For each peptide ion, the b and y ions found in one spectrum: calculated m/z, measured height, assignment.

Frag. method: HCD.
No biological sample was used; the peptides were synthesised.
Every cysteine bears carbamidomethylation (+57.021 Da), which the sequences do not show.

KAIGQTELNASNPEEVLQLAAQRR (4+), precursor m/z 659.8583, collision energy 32
175.119: 110 (y1)
200.139: 30 (b2)
201.122: 20 (y5^3)
313.223: 70 (b3)
357.722: 10 (y6^2)
364.701: 20 (b7^2)
421.243: 10 (b8^2)
421.751: 20 (y7^2)
470.600: 280 (y12^3)
478.293: 50 (y8^2)
498.303: 70 (b5)
513.783: 90 (b10^2)
527.828: 80 (y9^2)
557.299: 10 (b11^2)
592.349: 170 (y10^2)
599.351: 60 (b6)
601.353: 10 (y5)
656.870: 140 (y11^2)
705.397: 999 (y12^2)
728.394: 230 (b7)
762.418: 280 (y13^2)
805.934: 350 (y14^2)
841.478: 260 (b8)
898.474: 190 (y16^2)
955.016: 40 (y17^2)
955.521: 110 (b9)
1026.558: 20 (b10)
1113.590: 10 (b11)
1227.633: 10 (b12)

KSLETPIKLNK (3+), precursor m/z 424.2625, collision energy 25
147.113: 133 (y1)
261.156: 67 (y2)
356.739: 333 (y6^2)
374.240: 133 (y3)
407.263: 333 (y7^2)
458.261: 133 (b4)
471.785: 100 (y8^2)
502.335: 233 (y4)
528.327: 200 (y9^2)
559.309: 133 (b5)
562.837: 166 (b10^2)
571.843: 999 (y10^2)
615.419: 67 (y5)
712.472: 233 (y6)
769.445: 33 (b7)
813.519: 67 (y7)
942.562: 67 (y8)

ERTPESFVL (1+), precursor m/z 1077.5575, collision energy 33
286.151: 729 (b2)
387.199: 769 (b3)
613.294: 949 (b5)
691.366: 420 (y6)
792.414: 170 (y7)
847.394: 330 (b7)
946.463: 619 (b8)
948.515: 999 (y8)